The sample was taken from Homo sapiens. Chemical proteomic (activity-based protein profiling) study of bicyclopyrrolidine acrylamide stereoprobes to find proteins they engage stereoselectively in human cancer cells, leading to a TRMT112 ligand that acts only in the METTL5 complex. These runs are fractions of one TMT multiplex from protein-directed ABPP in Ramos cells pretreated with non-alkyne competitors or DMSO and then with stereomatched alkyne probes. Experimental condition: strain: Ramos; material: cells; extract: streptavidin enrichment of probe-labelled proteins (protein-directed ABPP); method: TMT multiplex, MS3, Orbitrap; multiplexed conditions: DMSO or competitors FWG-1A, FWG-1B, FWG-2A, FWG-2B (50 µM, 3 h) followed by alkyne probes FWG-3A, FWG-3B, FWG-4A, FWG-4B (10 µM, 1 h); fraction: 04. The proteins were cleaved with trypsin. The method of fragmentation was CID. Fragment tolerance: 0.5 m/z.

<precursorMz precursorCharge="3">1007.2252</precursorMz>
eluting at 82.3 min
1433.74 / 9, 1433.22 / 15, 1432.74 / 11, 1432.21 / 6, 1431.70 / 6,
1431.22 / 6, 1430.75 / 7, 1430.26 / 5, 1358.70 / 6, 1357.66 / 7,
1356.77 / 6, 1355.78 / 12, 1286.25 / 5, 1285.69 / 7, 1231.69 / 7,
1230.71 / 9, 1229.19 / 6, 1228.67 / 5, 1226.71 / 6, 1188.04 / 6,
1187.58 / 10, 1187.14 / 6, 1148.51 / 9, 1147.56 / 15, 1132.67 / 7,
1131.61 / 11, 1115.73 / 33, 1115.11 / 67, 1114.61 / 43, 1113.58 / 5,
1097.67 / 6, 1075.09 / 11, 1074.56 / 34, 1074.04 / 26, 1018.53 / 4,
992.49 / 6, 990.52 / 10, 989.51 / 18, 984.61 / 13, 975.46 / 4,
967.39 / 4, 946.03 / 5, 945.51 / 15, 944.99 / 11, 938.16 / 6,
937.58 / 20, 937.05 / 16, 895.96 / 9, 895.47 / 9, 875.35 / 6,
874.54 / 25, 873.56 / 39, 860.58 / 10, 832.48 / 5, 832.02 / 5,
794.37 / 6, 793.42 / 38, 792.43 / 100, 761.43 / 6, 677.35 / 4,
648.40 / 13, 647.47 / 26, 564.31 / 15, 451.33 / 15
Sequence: (tmtpro)-GSDLDPEEPIK(tmtpro)VEEPEPVK(tmtpro)
Probability: 99%
Elemental formula: C116[13C]21H222N24[15N]6O44
Calculated mass: 3018.6583 Da
Bond coverage: 12 of 18
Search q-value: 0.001
Residues whose order the peaks leave open: G1-S2, P6-E7, P9-I10, P15-E16, P17-V18
Peak annotations: 451.33 (y1), 564.31 (b3), 647.47 (y3), 648.40 (y3 M+1), 677.35 (b4), 792.43 (b5), 793.42 (b5 M+1), 832.02 (y9++), 873.56 (y5), 874.54 (y5 M+1), 895.96 (b11++), 937.05 (y11++), 945.51 (b12++), 984.61 (y6-H2O), 1018.53 (b7), 1074.56 (b14++), 1115.11 (y14++), 1131.61 (y7), 1132.67 (y7 M+1), 1147.56 (b8), 1148.51 (b8 M+1), 1187.58 (b16++), 1229.19 (y16++), 1230.71 (y8), 1231.69 (y8 M+1), 1286.25 (y17++), 1357.66 (b10), 1358.70 (b10 M+1)